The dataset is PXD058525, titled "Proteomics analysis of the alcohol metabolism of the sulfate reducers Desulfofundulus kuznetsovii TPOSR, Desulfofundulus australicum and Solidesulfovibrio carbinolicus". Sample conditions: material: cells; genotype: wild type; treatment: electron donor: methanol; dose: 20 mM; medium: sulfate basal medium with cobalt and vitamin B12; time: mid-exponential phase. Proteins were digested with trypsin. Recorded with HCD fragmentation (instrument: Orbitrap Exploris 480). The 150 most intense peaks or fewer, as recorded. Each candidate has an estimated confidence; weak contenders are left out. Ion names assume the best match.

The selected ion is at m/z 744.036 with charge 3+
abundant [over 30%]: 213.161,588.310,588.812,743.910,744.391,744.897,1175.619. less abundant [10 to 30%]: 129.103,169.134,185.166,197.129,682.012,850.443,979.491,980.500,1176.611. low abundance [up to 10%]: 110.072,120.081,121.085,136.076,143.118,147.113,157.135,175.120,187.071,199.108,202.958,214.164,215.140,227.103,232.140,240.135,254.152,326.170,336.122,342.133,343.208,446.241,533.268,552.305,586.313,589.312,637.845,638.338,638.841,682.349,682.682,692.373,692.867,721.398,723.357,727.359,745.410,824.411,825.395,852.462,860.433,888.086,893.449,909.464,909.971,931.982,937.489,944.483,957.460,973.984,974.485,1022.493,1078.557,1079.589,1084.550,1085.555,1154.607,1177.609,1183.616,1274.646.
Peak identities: 682.01 y18+++ | 682.35 y18+++ iso1 | 120.08 immonium F | 136.08 immonium Y | 909.46 y16++ | 909.97 y16++ iso1 | 1084.55 y9 | 682.68 y18+++ iso2 | 824.41 y7 | 175.12 y1 | 110.07 immonium H | 973.98 y17++ | 1022.49 y18++ | 1183.62 y10 | 1085.56 y9 iso1 | 974.49 y17++ iso1 | 187.07 b2 | 723.36 y6 | 937.49 y8 | 692.37 y12++
Putative peptide: GEPEDGYVSIVFLTHEAPNR
Estimated probability: 99%
Chemical formula: C99H148N26O33; Theoretical neutral mass: 2229.0702 Da; Matched intensity: 15%; Bonds covered: 10 of 19; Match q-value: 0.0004; Protein: Homoserine dehydrogenase (C3Y92_13275, A0A4P6HM87); Residues: 389-408; Precursor neutral mass: 2229.086 Da; Order taken from the database: G1-E2, D5-V8, S9-I10, H15-N19
Looks chimeric with: VLVPVEEGGSVVFR [z=2] - 213.16 b2 | 721.40 y7 | 850.44 y8 | 979.49 y9 | 1078.56 y10